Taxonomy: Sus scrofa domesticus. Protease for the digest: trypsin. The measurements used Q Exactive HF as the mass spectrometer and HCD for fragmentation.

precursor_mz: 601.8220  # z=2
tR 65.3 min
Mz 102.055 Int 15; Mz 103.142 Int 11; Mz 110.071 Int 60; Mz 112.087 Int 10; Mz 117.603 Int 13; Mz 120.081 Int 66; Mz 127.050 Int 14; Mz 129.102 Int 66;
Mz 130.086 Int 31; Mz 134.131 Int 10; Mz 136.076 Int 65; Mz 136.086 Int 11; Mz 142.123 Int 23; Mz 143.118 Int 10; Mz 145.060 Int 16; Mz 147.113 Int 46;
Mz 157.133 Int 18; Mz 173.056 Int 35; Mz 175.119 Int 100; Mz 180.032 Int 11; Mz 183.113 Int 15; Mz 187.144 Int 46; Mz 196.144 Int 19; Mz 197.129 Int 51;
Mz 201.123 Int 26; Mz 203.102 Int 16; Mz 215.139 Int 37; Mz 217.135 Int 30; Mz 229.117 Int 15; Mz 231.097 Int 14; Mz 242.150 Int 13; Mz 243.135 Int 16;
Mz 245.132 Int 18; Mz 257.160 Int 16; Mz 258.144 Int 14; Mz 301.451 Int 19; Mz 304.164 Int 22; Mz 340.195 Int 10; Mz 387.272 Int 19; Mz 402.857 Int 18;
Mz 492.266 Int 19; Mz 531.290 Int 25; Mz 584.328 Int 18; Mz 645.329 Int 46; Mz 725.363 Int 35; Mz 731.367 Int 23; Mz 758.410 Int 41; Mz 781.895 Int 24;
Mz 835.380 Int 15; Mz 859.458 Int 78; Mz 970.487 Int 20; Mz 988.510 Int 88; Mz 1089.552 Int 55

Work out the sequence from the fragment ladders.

The precursor is at m/z 601.8220, its charge is 2+, and its neutral mass is 1201.629 Da.

y series from the C-terminal end, starting value H2O + H+ (19.018):
y1 175.119: +156.101 = R
y2 304.164: +129.045 = E
y4 531.290: +227.126 = possibly A + R, or L/I + N, or Q + V
y5 645.329: +114.039 = N
y6 758.410: +113.081 = L/I
y7 859.458: +101.048 = T
y8 988.510: +129.052 = E
y9 1089.552: +101.042 = T
Spacing between the final y ion and MH+: 113.08 = L/I

Result: LTETLN[227.126 Da]ER, incomplete where a mass is shown. Any L could be I.

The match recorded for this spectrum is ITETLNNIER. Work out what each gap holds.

NI weighs 227.127, for the gap of 227.126.
Peptide mass: 1201.630 Da (calculated).

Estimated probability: 99%
Assigned peaks: y1+ = 175.119 | y8+ = 988.510 | y7+ = 859.458 | y9+ = 1089.552 | b2-H2O+ = 197.129 | y5+ = 645.329 | a2+ = 187.144 | y6+ = 758.410 | b2+ = 215.139 | y4+ = 531.290 | y2+ = 304.164 | y8-H2O+ = 970.487 | immonium E = 102.055 | immonium R-NH3 = 112.087